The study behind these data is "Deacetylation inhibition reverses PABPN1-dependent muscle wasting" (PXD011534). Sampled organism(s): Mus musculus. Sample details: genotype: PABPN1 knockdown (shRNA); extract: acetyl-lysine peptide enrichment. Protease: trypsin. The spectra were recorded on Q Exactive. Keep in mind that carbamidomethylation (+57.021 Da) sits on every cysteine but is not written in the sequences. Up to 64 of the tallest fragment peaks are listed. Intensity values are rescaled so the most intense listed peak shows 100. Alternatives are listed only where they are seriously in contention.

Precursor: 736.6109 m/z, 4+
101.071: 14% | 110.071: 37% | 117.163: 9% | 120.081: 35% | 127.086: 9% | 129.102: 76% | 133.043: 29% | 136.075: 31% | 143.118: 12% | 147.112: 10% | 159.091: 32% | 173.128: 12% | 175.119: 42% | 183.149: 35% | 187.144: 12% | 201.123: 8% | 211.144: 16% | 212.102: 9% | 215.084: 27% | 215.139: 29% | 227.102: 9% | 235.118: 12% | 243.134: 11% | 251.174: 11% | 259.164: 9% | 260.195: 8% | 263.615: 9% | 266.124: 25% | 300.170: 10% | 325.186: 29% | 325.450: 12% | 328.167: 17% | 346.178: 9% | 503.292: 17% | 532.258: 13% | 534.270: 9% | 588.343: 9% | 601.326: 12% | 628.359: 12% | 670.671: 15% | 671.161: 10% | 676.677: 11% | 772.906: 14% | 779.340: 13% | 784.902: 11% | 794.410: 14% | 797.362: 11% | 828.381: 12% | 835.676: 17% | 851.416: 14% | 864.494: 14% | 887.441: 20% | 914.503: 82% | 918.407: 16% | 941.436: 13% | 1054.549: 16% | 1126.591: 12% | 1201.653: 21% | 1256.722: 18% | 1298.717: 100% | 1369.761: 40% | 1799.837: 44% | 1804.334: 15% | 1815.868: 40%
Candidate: MTLWWEAPLNDGCAPVTHYIIEK(+43.01)R [moderate, 80%]
Assignments:
1298.717 y10
175.119 y1
1369.761 y11
1815.868 y15
110.071 Imm-H
159.091 y3³⁺
136.075 Imm-Y
133.043 Imm-C(cam)
325.186 int. PLN
215.084 b2-H2O
1201.653 y9
328.167 b3-H2O
918.407 b7
851.416 y14²⁺
864.494 y6
532.258 b4
784.902 y13-H2O²⁺
588.343 y4
346.178 b3